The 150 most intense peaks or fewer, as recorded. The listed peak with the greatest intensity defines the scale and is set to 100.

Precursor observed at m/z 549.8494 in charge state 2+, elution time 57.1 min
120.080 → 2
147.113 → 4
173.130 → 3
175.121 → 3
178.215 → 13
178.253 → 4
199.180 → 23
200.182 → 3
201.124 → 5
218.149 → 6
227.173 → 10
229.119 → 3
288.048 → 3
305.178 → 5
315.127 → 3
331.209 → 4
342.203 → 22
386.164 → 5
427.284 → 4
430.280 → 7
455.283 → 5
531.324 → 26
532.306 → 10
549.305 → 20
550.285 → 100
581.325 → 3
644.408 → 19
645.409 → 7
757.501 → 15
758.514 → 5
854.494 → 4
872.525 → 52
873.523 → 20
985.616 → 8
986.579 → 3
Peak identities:
173.130	internal TV-CO
175.121	y1+
199.180	a2+
200.182	a2+ isotope
201.124	internal TV
227.173	b2+
229.119	internal LD
331.209	y3+
342.203	b3+
430.280	y4+
455.283	b4+
531.324	y5+
644.408	y6+
645.409	y6+ isotope
757.501	y7+
854.494	y8-H2O+
872.525	y8+
873.523	y8+ isotope
985.616	y9+
Best candidate: LLDLLTVVGR - near certain
Mods: none | Monoisotopic mass: 1097.6808 Da | Precursor mass error: +3.1 ppm | Intensity explained: 56% | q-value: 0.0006 | Protein: Uncharacterized protein (I4F81_012464, A0ACC3CIG3) | Neutral mass: 1097.684 Da | Order not shown by the fragments: V8-G9

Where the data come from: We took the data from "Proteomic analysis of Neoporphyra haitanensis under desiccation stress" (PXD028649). The sample was obtained from Pyropia haitanensis. Sample conditions: material: thalli; treatment: hydrated (control). Digestion enzyme: trypsin. Measured on Orbitrap Fusion Lumos (HCD).